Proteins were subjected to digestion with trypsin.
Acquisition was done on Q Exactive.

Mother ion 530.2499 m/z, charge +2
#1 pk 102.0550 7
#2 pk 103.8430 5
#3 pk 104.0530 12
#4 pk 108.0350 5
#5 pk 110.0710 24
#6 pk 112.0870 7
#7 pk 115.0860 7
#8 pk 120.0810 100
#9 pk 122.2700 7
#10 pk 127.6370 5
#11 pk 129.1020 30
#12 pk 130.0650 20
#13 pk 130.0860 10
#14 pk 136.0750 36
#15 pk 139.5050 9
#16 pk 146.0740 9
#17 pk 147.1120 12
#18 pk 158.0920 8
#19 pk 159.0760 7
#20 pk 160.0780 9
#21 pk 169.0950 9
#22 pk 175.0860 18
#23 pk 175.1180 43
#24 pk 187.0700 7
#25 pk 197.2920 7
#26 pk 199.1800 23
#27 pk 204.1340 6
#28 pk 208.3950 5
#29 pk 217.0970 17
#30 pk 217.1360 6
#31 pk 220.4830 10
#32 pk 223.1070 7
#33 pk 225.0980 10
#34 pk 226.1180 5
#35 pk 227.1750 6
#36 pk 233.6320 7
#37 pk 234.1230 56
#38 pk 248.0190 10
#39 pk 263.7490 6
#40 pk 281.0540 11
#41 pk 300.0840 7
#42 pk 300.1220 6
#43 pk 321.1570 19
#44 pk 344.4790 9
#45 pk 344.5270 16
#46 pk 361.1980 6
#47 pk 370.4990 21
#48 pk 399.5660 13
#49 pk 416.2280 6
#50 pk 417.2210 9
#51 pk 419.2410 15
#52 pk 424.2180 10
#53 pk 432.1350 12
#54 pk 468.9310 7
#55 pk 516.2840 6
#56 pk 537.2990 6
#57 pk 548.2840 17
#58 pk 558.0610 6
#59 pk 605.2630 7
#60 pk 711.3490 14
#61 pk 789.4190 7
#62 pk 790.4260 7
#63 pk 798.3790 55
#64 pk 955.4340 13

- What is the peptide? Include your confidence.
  {"NFSYEMIR": "99%"}

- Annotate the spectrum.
  * 102.0550 = imm E
* 104.0530 = imm M
* 112.0870 = imm R-17
* 120.0810 = imm F
* 136.0750 = imm Y
* 158.0920 = y1-17
* 175.1180 = y1
* 234.1230 = a2
* 321.1570 = a3
* 419.2410 = y3
* 548.2840 = y4
* 711.3490 = y5
* 798.3790 = y6

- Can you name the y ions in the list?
  y1, y3, y4, y5 and y6.